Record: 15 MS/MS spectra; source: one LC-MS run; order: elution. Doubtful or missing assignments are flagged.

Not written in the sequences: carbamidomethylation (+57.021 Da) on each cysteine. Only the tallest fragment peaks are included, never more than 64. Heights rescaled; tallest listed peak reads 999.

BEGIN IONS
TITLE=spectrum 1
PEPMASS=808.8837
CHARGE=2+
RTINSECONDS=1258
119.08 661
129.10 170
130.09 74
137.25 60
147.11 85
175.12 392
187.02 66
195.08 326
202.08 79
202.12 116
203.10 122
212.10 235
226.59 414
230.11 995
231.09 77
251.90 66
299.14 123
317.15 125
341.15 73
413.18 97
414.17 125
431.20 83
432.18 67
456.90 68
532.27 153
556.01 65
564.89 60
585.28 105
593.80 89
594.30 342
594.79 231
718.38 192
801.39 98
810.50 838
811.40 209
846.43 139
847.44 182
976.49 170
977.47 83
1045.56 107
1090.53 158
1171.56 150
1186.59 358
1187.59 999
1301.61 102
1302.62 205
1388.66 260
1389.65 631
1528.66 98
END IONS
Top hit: TQSNPNEQSVELN[Deamidated]R [0.98]
Identified fragments: 175.12 y1, 202.12 a2, 212.10 b2-18, 230.11 b2, 299.14 b3-18, 317.15 b3, 341.15 int. PNE, 413.18 b4-18, 532.27 y4, 585.28 y10-17^2, 593.80 y10^2, 718.38 y6, 846.43 y7, 1186.59 y10

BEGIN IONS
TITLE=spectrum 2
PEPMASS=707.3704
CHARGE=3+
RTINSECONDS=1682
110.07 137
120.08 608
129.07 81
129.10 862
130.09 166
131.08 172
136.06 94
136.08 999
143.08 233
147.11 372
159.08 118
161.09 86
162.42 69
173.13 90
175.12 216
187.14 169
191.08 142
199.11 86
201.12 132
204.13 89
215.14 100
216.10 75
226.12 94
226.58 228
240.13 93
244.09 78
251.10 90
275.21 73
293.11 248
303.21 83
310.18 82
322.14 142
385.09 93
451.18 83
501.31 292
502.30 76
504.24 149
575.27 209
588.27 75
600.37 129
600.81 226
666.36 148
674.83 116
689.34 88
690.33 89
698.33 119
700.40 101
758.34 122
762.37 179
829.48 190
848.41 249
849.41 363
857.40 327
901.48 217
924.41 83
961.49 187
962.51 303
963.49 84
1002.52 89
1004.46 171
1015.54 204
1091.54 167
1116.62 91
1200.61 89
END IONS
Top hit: KEEAGN[Deamidated]GAVFTSVTQVPEKK [0.80]
Identified fragments: 120.08 imm F, 129.10 y1-18, 130.09 y1-17, 147.11 y1, 240.13 b2-18, 244.09 int. AGN[Deamidated], 275.21 y2, 501.31 y4, 588.27 b12-17^2, 600.37 y5, 758.34 b8, 829.48 y7, 857.40 b9, 1004.46 b10, 1116.62 y10

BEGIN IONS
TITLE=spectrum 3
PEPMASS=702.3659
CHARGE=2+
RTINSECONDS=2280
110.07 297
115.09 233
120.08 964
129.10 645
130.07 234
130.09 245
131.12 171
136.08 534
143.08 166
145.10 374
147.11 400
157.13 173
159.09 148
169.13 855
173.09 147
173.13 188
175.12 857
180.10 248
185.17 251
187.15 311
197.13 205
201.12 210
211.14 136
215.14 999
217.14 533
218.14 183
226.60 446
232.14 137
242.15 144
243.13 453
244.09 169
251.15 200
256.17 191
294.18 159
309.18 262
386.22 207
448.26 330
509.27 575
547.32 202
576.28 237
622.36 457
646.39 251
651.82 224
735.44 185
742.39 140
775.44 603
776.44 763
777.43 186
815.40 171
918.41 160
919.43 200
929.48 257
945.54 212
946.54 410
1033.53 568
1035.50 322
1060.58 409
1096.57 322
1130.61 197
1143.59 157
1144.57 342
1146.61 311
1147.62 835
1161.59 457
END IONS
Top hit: LEQN[Ammonia-loss]GGSIIGGTFK [0.70]
Identified fragments: 120.08 imm F, 129.10 y1-18, 130.09 y1-17, 147.11 y1, 215.14 a2, 243.13 b2, 294.18 y2, 509.27 y5, 622.36 y6, 735.44 y7, 1033.53 y11, 1143.59 y12-18, 1144.57 y12-17, 1161.59 y12

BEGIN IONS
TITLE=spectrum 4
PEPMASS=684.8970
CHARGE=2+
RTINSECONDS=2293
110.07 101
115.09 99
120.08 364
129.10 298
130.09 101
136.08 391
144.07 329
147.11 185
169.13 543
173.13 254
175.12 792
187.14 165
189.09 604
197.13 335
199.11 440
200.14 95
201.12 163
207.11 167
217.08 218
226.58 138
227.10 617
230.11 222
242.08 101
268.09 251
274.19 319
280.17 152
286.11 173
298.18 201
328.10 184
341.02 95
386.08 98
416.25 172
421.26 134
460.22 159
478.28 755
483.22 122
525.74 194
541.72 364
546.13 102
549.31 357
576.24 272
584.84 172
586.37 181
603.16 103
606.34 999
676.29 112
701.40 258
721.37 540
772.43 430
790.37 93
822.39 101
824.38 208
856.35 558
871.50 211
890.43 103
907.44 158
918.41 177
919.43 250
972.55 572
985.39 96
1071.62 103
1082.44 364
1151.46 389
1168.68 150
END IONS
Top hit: VTPVTVAN[Deamidated]GQIIR [0.98]
Identified fragments: 173.13 a2, 175.12 y1, 201.12 b2, 280.17 b3-18, 298.18 b3, 584.84 y11^2, 586.37 y5, 701.40 y6, 772.43 y7, 871.50 y8, 972.55 y9, 1071.62 y10, 1168.68 y11

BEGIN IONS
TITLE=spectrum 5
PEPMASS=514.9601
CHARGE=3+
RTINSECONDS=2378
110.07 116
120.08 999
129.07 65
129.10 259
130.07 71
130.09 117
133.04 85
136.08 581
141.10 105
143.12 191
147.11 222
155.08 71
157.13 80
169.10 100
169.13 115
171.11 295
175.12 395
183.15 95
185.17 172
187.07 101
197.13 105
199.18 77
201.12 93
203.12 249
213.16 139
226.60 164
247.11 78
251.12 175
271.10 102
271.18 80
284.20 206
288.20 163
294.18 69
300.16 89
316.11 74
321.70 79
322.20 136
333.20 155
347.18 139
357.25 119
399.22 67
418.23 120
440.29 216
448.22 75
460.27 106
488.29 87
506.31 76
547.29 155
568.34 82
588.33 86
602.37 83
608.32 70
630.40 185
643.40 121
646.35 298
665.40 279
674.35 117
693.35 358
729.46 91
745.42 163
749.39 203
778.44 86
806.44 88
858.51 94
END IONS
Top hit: RFNFQIAPGAPPVK with an M+1 precursor [0.85]
Identified fragments: 120.08 imm F, 129.10 y1-18, 130.09 y1-17, 147.11 y1, 294.18 int. PPV, 333.20 y7^2, 347.18 b5^2, 440.29 y4, 547.29 b4-18, 568.34 y6, 665.40 y7, 693.35 b5, 778.44 a6, 806.44 b6

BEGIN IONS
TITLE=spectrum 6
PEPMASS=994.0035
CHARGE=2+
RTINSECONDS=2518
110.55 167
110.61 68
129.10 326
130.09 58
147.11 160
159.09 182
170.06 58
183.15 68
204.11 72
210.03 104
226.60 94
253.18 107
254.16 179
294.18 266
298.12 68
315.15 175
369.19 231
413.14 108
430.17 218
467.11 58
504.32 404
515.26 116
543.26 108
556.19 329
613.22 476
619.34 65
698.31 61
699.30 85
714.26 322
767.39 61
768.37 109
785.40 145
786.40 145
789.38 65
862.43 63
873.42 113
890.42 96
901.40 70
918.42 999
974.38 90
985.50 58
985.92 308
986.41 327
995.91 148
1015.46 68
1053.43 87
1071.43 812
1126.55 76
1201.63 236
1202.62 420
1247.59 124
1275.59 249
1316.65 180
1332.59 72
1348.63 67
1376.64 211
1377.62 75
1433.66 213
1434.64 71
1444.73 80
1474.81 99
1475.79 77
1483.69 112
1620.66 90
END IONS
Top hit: WQDIKNPGSVNQ[Deamidated]DPIFK [0.75] / WQDIKNPGSVN[Deamidated]QDPIFK [0.25]
Identified fragments (best match): 129.10 y1-18, 130.09 y1-17, 147.11 y1, 159.09 imm W, 294.18 y2, 298.12 b2-17, 315.15 b2, 413.14 b3-17, 430.17 b3, 504.32 y4, 515.26 a4, 543.26 b4, 619.34 y5, 767.39 b6-18, 768.37 b6-17, 785.40 b6, 862.43 y7, 985.50 precursor-17^2, 1202.62 y11, 1316.65 y12, 1444.73 y13, 1483.69 b13

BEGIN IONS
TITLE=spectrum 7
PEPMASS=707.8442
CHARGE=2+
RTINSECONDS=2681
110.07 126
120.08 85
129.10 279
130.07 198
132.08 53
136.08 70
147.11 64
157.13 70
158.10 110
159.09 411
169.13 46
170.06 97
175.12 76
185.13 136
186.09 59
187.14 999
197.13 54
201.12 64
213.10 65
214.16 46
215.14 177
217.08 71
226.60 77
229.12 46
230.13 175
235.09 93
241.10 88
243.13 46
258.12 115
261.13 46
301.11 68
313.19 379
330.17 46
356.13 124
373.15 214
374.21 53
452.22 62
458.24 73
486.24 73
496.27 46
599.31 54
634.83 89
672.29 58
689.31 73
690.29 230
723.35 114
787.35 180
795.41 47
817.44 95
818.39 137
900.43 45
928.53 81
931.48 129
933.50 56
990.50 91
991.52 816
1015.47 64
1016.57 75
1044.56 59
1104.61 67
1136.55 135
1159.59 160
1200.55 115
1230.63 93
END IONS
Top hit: TIN[Deamidated]ANIGMFGTM[Oxidation]K [0.60] / TINAN[Deamidated]IGMFGTM[Oxidation]K [0.20]
Identified fragments (best match): 120.08 imm F, 129.10 y1-18, 147.11 y1, 187.14 a2, 197.13 b2-18, 215.14 b2, 301.11 int. N[Deamidated]AN, 330.17 b3, 452.22 y4, 723.35 y7-64, 787.35 y7, 900.43 y8, 1136.55 y11-64, 1200.55 y11

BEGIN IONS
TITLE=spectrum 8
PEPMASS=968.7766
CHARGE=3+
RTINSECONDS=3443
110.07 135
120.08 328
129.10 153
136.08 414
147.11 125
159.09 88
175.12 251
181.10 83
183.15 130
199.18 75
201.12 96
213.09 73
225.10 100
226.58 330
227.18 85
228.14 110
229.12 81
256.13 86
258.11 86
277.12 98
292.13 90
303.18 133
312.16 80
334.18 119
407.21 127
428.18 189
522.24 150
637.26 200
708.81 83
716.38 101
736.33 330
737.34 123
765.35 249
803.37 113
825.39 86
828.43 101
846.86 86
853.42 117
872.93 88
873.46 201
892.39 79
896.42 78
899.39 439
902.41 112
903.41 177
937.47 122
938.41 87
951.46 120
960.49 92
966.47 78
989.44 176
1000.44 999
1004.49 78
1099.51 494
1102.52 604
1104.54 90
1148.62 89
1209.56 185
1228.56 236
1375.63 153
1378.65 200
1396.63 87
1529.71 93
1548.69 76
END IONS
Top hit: LPDSFRPSSN[Deamidated]PGTGDFEVTYVDDTMR [0.85]
Identified fragments: 120.08 imm F, 136.08 imm Y, 175.12 y1, 183.15 a2, 201.12 int. VT, 213.09 int. PD, 229.12 int. EV, 256.13 int. PGT, 277.12 int. FE, 407.21 y3, 428.18 int. PGTGD, 522.24 y4, 637.26 y5, 716.38 b6, 736.33 y6, 765.35 b15^2, 899.39 y7, 903.41 b17^2, 1000.44 y8, 1099.51 y9, 1102.52 b10, 1228.56 y10, 1375.63 y11, 1396.63 b14-18, 1529.71 b15

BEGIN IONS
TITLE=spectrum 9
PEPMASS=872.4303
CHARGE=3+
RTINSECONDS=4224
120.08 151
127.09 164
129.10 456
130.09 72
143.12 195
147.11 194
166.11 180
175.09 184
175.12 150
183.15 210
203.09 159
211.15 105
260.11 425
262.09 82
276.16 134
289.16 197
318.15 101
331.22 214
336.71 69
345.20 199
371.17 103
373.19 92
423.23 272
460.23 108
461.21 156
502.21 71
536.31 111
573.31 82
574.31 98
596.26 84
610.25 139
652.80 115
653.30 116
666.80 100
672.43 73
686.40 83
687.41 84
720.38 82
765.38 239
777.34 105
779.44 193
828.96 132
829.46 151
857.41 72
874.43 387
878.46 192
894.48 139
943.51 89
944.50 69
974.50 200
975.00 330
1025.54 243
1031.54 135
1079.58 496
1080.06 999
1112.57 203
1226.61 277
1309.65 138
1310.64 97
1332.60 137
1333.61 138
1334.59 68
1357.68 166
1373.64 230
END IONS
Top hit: GRDTLGQEINVTCEVQQ[Deamidated]LLGNNR [0.20] / GRDTLGQEINVTCEVQ[Deamidated]QLLGNNR [0.15]
Identified fragments (best match): 175.12 y1, 289.16 y2, 460.23 y4, 573.31 y5, 686.40 y6, 857.41 b8, 1025.54 y9-17

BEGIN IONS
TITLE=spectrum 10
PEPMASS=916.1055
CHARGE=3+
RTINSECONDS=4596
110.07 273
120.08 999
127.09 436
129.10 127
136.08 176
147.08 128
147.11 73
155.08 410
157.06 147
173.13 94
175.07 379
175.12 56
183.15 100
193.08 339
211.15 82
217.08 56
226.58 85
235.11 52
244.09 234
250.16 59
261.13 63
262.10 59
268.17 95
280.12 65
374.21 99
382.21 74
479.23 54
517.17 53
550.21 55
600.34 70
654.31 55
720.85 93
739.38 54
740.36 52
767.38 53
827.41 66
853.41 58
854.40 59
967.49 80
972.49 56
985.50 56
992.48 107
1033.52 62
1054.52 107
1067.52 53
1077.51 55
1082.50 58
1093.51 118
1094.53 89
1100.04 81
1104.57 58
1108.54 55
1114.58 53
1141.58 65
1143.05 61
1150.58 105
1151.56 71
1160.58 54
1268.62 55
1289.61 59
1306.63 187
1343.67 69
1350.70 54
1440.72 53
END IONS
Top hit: GPLNNWATHLSDPLHTTIIDTFSSS plus a sodium ion in place of a proton (+21.982 Da), site not determined [0.40]
Identified fragments: 110.07 imm H, 120.08 imm F, 127.09 a2, 155.08 b2, 175.07 y2-18, 183.15 int. PL-28, 193.08 y2, 211.15 int. PL, 235.11 int. FS, 250.16 b3-18, 262.10 y3-18, 268.17 b3, 280.12 y3, 382.21 b4, 479.23 b5-17, 720.85 y13^2, 827.41 b15^2, 1093.51 y10, 1104.57 b10, 1151.56 b21-18^2, 1160.58 b21^2, 1268.62 b23-18^2, 1289.61 b12-17, 1306.63 b12, 1440.72 y13

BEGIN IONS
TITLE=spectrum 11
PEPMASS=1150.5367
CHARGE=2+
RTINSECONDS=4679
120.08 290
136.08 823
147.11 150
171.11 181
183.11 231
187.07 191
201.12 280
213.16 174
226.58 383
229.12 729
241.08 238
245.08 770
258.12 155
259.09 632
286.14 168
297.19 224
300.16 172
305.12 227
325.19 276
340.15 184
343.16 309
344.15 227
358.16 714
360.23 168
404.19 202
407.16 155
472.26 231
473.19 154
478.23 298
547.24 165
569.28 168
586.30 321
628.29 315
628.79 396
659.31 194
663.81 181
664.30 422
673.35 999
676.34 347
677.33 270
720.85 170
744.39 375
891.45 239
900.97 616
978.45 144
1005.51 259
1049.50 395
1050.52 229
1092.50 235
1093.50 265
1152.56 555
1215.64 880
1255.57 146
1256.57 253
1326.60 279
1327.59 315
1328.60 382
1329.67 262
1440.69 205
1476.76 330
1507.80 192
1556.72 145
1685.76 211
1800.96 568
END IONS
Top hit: VN[Deamidated]YANISTNNYALDEVEEVAA [0.60] / VNYAN[Deamidated]ISTNNYALDEVEEVAA [0.20]
Identified fragments (best match): 136.08 imm Y, 659.31 b6-17, 676.34 b6, 978.45 b9, 1092.50 b10, 1093.50 b10 13C, 1255.57 b11, 1326.60 b12, 1327.59 b12 13C, 1328.60 b12 13C2

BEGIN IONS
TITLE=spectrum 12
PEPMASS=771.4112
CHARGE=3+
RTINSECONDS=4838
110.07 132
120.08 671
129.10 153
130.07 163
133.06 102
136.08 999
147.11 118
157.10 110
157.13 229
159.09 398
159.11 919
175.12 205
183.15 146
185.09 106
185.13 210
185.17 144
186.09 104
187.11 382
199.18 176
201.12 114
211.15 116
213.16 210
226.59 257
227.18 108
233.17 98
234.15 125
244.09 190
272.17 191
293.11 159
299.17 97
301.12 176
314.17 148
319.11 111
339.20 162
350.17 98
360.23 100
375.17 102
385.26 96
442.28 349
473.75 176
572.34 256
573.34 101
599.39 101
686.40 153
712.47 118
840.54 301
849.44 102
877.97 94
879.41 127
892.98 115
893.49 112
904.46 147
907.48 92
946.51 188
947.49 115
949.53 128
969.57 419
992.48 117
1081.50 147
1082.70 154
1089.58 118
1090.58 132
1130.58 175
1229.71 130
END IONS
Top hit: DQGILPNLHTYNTLICGLLR with an M+1 precursor [0.45]
Identified fragments: 110.07 imm H, 136.08 imm Y, 175.12 y1, 244.09 b2, 301.12 b3, 892.98 y15^2, 949.53 y16^2, 1089.58 b10, 1090.58 b10 13C

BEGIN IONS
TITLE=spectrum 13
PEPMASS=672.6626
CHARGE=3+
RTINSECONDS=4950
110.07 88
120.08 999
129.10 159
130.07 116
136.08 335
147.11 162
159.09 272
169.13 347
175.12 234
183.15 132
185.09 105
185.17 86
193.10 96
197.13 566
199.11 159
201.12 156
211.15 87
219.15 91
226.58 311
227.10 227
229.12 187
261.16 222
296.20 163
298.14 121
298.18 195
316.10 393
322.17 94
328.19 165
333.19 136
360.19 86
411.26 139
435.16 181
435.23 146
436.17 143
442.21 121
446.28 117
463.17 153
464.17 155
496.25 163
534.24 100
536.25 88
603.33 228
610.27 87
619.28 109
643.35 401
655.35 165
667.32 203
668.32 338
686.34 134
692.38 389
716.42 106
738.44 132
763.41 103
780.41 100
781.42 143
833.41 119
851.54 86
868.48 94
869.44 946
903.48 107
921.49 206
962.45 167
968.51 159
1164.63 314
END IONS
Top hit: LPSWAMFEMGTAPVYWK with an M+2 precursor [0.99]
Identified fragments: 120.08 imm F, 129.10 y1-18, 136.08 imm Y, 147.11 y1, 159.09 imm W, 183.15 a2, 211.15 b2, 298.18 b3, 333.19 y2, 360.19 int. PVY, 442.21 int. PSWA, 496.25 y3, 668.32 b6-18, 686.34 b6, 692.38 y5, 763.41 y6, 833.41 b7, 903.48 y8-18, 921.49 y8, 962.45 b8

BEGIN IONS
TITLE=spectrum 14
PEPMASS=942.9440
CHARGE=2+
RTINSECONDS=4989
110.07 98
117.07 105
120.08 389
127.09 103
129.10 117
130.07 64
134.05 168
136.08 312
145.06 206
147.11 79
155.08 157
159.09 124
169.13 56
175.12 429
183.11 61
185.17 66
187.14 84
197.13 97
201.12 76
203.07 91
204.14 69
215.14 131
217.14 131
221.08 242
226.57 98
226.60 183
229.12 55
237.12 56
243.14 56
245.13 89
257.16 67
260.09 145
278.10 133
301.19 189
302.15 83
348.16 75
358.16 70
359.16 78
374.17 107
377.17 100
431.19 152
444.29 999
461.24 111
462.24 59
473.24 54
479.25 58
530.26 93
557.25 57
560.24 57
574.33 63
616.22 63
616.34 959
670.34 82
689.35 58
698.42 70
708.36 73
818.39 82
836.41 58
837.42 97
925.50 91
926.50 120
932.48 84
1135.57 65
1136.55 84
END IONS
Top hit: LTYTLDEIEGPFEVGSD [0.99]
Identified fragments: 120.08 imm F, 134.05 y1, 136.08 imm Y, 187.14 a2, 197.13 b2-18, 203.07 y2-18, 215.14 b2, 221.08 y2, 260.09 y3-18, 278.10 y3, 302.15 int. GPF, 358.16 int. LDE, 359.16 y4-18, 374.17 int. PFE, 377.17 y4, 431.19 int. EGPF, 461.24 b4-18, 479.25 b4, 574.33 b5-18, 689.35 b6-18, 818.39 b7-18, 836.41 b7, 1135.57 b10

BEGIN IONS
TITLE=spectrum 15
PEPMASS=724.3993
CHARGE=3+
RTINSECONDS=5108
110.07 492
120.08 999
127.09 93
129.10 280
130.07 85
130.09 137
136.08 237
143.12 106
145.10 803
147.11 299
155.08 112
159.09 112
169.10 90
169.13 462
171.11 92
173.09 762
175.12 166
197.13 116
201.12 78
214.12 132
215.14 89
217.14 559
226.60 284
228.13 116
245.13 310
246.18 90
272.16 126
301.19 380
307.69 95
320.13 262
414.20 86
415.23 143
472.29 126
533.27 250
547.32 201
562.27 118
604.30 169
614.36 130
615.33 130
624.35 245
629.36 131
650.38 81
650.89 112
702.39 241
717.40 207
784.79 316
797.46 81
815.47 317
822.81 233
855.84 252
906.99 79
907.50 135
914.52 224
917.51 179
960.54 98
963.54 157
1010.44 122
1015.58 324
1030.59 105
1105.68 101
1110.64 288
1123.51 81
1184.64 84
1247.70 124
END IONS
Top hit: LMLNDAISKLEEALTINPGK with an M+1 precursor [0.90]
Identified fragments: 129.10 y1-18, 130.09 y1-17, 147.11 y1, 217.14 a2, 245.13 b2, 301.19 y3, 415.23 y4, 629.36 y6, 906.99 y17^2, 963.54 y18^2

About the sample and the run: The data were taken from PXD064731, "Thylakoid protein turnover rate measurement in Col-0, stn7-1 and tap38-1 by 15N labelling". Source species: Arabidopsis thaliana. The study asks how state transitions affect thylakoid protein turnover in Arabidopsis. In vivo 15N labelling was used to measure turnover rates in wild type Col-0 and in stn7-1 and tap38-1 knockout mutants, which are locked in State I and State II respectively. Only two wild-type runs, at labelling time points T0 and T1, are present here. Sample conditions: strain: Col-0; genotype: wild type; treatment: 15N metabolic labelling. The peptides result from digestion with trypsin. MS2 spectra: HCD, acquired on Orbitrap Exploris 240.